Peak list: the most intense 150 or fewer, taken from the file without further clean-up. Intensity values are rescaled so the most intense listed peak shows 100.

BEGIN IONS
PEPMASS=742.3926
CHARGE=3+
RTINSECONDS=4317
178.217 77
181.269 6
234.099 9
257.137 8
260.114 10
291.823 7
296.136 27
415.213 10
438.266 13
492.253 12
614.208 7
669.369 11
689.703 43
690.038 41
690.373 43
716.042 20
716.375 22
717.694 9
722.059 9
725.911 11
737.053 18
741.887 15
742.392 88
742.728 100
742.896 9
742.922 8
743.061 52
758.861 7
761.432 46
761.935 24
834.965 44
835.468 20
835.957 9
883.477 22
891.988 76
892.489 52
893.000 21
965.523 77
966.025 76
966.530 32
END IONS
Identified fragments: 296.136 b_3; 438.266 y_7++; 492.253 y_4; 669.369 y_11++; 689.703 y_17+++; 690.038 y_17+++ iso1; 690.373 y_17+++ iso2; 725.911 y_12++; 742.392 prec+++; 742.728 prec+++ iso1; 743.061 prec+++ iso2; 761.432 y_13++; 761.935 y_13++ iso1; 834.965 y_14++; 835.468 y_14++ iso1; 883.477 y_15-NH3++; 891.988 y_15++; 892.489 y_15++ iso1; 965.523 y_16++; 966.025 y_16++ iso1; 966.530 y_16++ iso2
Peptide call: GTHFNFAIVFTDVKRPGYR
Reliability: fairly confident
Also possible: none in contention
Mods: none
Backbone bonds with an ion: 9 of 18
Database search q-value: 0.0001
From protein: Histone deacetylase complex subunit SAP18 (SAP18, O00422)
Location: 84-102
Residues the ladder does not order: G1-T2, V9-D12, V13-R15, P16-R19

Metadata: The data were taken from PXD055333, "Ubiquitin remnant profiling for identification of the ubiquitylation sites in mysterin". organism=Homo sapiens. The sample: strain: HEK293T; material: cells; genotype: mysterin RING finger and RZ finger mutant (H4014N/H4509A) overexpression; extract: K-ε-GG ubiquitin remnant peptide enrichment. The sample was digested using trypsin. Fragmentation: HCD; instrument: Orbitrap Fusion Lumos.